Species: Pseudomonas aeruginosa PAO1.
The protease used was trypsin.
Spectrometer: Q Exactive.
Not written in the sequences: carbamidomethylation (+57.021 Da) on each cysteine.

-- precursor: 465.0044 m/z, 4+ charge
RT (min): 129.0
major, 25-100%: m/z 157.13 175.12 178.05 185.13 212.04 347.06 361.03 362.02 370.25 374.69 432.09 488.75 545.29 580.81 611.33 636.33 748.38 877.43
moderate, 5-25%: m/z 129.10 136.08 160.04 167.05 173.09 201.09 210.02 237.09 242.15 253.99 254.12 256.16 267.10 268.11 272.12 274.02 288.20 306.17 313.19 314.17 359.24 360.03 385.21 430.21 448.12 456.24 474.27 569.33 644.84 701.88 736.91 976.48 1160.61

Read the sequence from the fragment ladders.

The 4+ precursor at m/z 465.0044 corresponds to a neutral mass of 1855.988 Da.

The y series goes from the C-terminus, and its starting value is water plus a proton (19.018):
y1 175.12: +156.10 = R
y2 288.20: +113.08 = L/I
y3 359.24: +71.04 = A
y4 474.27: +115.03 = D
y5 611.33: +137.06 = H
y6 748.38: +137.05 = H
y7 877.43: +129.05 = E
y 1160.61: +283.18 = an unread stretch
MH+ minus the last y ion: 696.39 = an unread stretch

Reading the b ions from the N-terminus, with a proton (1.007) as the start:
b2 185.13: +184.12 = a gap that may be A + L/I (this step gives no order)
b3 314.17: +129.04 = E
b4 385.21: +71.04 = A
b5 456.24: +71.03 = A
b6 569.33: +113.09 = L/I

b 569.33 plus y 1160.61 differs from the neutral mass plus two protons by 128.06 = Q

That gives <184.12>EAALQ<283.18>EHHDALR; these steps do not settle the rest. Leu and Ile weigh the same, so both are written L.

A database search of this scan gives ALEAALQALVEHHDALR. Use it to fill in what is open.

184.12 Da is AL, whose residues add up to 184.121.
283.18 Da is ALV, whose residues add up to 283.190.
Total: 1855.990 Da calculated, 1855.988 Da from the precursor.

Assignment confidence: firm
Explained peaks:
175.12  y1
288.20  y2
359.24  y3
474.27  y4
611.33  y5
306.17  y5²⁺
748.38  y6
374.69  y6²⁺
877.43  y7
488.75  y8²⁺
545.29  y9²⁺
1160.61  y10
580.81  y10²⁺
644.84  y11²⁺
736.91  y13²⁺
185.13  b2
314.17  b3
385.21  b4
456.24  b5
569.33  b6
430.21  y7-H2O²⁺
636.33  y11-NH3²⁺
157.13  a2
173.09  internal EA-CO
201.09  internal EA
242.15  internal LQ
256.16  internal AAL
272.12  internal EAA
313.19  internal ALQ